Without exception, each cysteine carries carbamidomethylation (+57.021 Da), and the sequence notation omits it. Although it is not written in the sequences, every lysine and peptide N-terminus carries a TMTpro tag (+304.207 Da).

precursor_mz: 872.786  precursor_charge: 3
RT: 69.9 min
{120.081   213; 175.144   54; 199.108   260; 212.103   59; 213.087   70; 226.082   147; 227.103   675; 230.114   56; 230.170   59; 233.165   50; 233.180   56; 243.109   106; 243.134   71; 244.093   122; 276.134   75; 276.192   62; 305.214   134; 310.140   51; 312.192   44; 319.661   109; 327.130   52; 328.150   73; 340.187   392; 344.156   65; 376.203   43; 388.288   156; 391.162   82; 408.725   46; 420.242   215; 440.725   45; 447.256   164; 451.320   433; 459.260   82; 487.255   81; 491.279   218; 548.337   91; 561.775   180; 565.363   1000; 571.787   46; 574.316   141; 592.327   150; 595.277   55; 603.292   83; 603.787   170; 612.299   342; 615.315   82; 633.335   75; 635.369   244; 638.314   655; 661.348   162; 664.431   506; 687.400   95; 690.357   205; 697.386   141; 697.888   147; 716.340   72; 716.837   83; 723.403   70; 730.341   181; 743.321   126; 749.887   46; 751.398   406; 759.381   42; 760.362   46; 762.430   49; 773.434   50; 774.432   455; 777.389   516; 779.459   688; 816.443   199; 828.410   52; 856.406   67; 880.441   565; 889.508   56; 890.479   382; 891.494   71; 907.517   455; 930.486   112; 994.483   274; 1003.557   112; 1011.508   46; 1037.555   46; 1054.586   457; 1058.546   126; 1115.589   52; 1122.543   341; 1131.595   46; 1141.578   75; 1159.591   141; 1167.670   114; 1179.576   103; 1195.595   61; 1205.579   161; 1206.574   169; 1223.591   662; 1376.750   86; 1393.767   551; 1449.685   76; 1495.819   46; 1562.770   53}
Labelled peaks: 120.08: imm F | 199.11: int TP | 212.10: int QT-H2O | 226.08: int EN-H2O | 227.10: int PE | 230.11: int QT | 243.11: int NQ | 243.13: int LE | 244.09: int EN | 276.13: int FQ | 305.21: intact tag | 310.14: int TPE-H2O | 328.15: int TPE | 340.19: int PEL | 344.16: int NQT | 391.16: int FQD | 420.24: b1 | 451.32: y1 | 487.26: int PELF | 491.28: b2 | 548.34: y2-NH3 | 565.36: y2 | 574.32: b3-CH4SO | 615.32: int PELFQ | 638.31: b3 | 664.43: y3 | 687.40: b4-CH4SO | 697.39: y9^2 | 697.89: y9^2+i | 723.40: a4 | 730.34: int PELFQD | 751.40: b4 | 762.43: y4-NH3 | 779.46: y4 | 816.44: b5-CH4SO | 880.44: b5 | 889.51: y5-H2O | 907.52: y5 | 930.49: b6-CH4SO | 994.48: b6 | 1037.56: y6-NH3 | 1054.59: y6 | 1058.55: b7-CH4SO | 1122.54: b7 | 1159.59: b8-CH4SO | 1167.67: y7 | 1195.60: a8 | 1205.58: b8-H2O | 1206.57: b8-NH3 | 1223.59: b8 | 1376.75: y9-NH3 | 1393.77: y9 | 1449.69: b10 | 1562.77: b11
Assignment: DAM[Oxidation]LENQTPELFQDVNK 0.99
Modified residues: oxidation on M3
Intensity explained: 70%
Backbone bonds with an ion: 15 of 16
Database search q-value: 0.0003
Protein match: Fatty acid synthase (Fasn, P19096)
Organism: Mus musculus
Neutral mass: 2615.336 Da

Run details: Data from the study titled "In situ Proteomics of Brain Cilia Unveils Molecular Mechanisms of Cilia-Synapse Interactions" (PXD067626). Sample organism: Mus musculus. Sample details: extract: streptavidin-enriched biotinylated proteins; fraction: fraction 5. Cleaved with trypsin. The method of fragmentation was HCD.